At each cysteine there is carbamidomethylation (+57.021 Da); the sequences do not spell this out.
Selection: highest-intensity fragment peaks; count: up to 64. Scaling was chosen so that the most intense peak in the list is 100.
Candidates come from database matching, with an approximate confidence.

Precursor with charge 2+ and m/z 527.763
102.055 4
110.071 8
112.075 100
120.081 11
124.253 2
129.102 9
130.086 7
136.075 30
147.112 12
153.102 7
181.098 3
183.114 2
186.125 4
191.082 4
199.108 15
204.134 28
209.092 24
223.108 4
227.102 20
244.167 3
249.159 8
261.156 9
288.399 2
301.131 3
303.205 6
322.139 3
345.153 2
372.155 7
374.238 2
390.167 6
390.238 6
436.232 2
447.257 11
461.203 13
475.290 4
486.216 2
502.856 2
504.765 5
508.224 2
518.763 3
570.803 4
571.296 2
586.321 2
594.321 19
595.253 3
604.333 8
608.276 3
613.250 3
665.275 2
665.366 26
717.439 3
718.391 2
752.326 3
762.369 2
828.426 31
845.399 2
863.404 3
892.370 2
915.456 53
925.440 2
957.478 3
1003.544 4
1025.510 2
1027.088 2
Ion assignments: 147.112 y1; 204.134 y2; 303.205 y3; 390.238 y4; 447.257 y5; 594.321 y6; 665.366 y7; 828.426 y8; 915.456 y9; 227.102 b2; 390.167 b3; 461.203 b4; 608.276 b5; 752.326 b7; 129.102 y1-H2O; 130.086 y1-NH3; 186.125 y2-H2O; 209.092 b2-H2O; 372.155 b3-H2O; 112.075 a1; 199.108 a2; 518.763 p-H2O²⁺; 322.139 int SYA; 120.081 imm F; 136.075 imm Y
Candidates:
* (+42.01)-PSYAFGSVGK (near certain, 99%)
Elemental formula: C49H71N11O15 | Calculated monoisotopic mass: 1053.5131 Da | Bonds covered: 9 of 9 | Protein: Peptidyl-prolyl cis-trans isomerase FKBP4 (FKBP4, Q02790) | Taxon: Homo sapiens | Neutral mass: 1053.511 Da

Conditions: Species of origin: Homo sapiens. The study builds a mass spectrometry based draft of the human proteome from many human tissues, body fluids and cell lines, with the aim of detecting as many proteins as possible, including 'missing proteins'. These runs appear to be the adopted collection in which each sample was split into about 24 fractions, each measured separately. Proteolysis was carried out with trypsin. Fragmented using HCD.